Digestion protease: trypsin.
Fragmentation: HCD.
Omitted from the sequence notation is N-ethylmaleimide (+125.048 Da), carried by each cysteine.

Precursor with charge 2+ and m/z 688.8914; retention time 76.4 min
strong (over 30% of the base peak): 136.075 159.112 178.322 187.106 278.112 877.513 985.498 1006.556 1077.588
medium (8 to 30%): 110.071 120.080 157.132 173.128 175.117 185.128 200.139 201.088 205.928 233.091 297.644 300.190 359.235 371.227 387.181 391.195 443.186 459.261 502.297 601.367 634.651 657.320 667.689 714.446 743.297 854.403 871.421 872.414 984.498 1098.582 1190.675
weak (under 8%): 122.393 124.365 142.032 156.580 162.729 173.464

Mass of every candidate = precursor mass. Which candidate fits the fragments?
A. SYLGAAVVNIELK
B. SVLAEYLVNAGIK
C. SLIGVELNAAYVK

(B)
Matched b and y ions: 0 for A, 10 for B and 2 for C.

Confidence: near certain, 99%
Labelled peaks:
* 136.075 = imm(Y)
* 157.132 = int(LA-CO)
* 159.112 = a2
* 185.128 = int(LA)
* 187.106 = b2
* 201.088 = int(AE)
* 300.190 = b3
* 371.227 = b4
* 502.297 = y5
* 601.367 = y6
* 714.446 = y7
* 877.513 = y8
* 1006.556 = y9
* 1077.588 = y10
* 1190.675 = y11